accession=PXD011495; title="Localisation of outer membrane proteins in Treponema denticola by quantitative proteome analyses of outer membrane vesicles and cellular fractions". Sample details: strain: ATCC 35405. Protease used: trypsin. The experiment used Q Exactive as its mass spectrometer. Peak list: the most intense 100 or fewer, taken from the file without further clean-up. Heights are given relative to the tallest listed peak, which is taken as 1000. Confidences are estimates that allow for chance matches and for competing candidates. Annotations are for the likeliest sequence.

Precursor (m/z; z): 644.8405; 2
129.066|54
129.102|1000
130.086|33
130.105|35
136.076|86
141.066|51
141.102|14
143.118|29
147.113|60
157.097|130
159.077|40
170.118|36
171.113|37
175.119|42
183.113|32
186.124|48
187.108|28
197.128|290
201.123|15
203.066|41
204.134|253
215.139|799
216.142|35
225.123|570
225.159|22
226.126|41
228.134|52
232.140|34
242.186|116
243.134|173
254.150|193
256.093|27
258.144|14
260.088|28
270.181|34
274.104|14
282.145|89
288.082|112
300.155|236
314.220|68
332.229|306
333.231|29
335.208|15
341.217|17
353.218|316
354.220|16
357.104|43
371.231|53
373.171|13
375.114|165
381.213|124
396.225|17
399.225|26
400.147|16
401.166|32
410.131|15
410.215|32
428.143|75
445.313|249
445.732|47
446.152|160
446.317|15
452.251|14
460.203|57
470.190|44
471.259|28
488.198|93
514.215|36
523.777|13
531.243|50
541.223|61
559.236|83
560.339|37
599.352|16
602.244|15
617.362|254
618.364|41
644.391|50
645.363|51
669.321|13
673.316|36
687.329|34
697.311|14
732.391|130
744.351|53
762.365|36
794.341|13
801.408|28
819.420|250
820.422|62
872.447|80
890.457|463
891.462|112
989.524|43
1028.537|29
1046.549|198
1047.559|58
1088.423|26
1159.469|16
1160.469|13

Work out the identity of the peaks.
y1 (147.113); y2 (204.134); y3 (332.229); y4 (445.313); y5 (560.339); y6 (617.362); y7 (732.391); y8 (819.420); y8^2 (410.215); y9 (890.457); y9^2 (445.732); y10 (989.524); y11 (1046.549); y11^2 (523.777); b2 (243.134); b3 (300.155); b4 (399.225); y1-H2O (129.102); y1-NH3 (130.086); y2-H2O (186.124); y2-NH3 (187.108); y3-H2O (314.220); y6-H2O (599.352); y8-H2O (801.408); y9-H2O (872.447); y11-H2O (1028.537); b2-H2O (225.123); b3-H2O (282.145); b4-H2O (381.213); b5-H2O (452.251); a2 (215.139); a4 (371.231); int(AS-H2O) (141.066); int(LG-CO) (143.118); int(GV) (157.097); int(AS) (159.077); int(LG) (171.113); int(SD) (203.066); int(GVA) (228.134); int(LK) (242.186); int(ASD-H2O) (256.093); int(VAS) (258.144); int(SDG) (260.088); int(LGV) (270.181); int(ASD) (274.104); int(DGD) (288.082); int(LGVA) (341.217); int(VASD) (373.171); int(SDGD) (375.114); int(DGDL) (401.166); y1-H2O 13C (130.105); a2 13C (216.142); b2-H2O 13C (226.126); y3 13C (333.231); y4 13C (446.317); y6 13C (618.364); y8 13C (820.422); y9 13C (891.462); y11 13C (1047.559)

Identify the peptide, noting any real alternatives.
ELGVASDGDLKGK
Conf.: very strong
Could also be: n/a

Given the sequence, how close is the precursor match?
The m/z should be 644.8408 in theory, so the error is -0.5 ppm.

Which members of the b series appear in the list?
b2, b3 and b4.